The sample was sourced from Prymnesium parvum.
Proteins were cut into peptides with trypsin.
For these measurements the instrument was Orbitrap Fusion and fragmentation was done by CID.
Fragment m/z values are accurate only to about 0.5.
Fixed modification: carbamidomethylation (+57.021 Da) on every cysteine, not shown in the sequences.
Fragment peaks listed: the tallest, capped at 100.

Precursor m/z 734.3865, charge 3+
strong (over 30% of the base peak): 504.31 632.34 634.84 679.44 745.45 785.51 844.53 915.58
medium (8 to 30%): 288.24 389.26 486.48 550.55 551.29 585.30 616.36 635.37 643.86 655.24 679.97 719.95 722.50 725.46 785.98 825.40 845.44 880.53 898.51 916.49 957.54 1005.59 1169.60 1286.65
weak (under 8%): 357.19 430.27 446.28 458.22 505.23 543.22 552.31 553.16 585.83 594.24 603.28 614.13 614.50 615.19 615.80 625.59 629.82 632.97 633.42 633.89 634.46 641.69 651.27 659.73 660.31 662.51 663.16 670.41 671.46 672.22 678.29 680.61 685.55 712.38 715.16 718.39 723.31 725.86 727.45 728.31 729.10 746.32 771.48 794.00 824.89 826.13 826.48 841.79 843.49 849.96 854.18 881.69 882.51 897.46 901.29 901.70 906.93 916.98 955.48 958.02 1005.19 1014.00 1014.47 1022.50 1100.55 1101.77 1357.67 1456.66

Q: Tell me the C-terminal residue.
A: That is arginine (R).

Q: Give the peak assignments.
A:
288.24 → y2
389.26 → y3 or b3
446.28 → b4
504.31 → y4
505.23 → y4 13C
585.30 → b11-H2O(2+)
632.34 → y5
634.84 → b12-H2O(2+)
643.86 → b12(2+)
679.44 → b13(2+)
719.95 → b14-H2O(2+)
727.45 → y6-H2O
745.45 → y6
746.32 → y6 13C
785.51 → b15(2+)
844.53 → y7
845.44 → y7 13C
915.58 → y8
916.49 → y8 13C
955.48 → b9-NH3
957.54 → b18(2+)
1100.55 → b10
1169.60 → b11-H2O
1286.65 → b12
1357.67 → b13

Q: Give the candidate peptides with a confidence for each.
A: FLQGPQTEAQSVAVIQDTLR
How sure: high
Other contenders: none

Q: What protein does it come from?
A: LOV domain-containing protein (AB1Y20_009768, A0AB34K2J2), residues 388 to 407.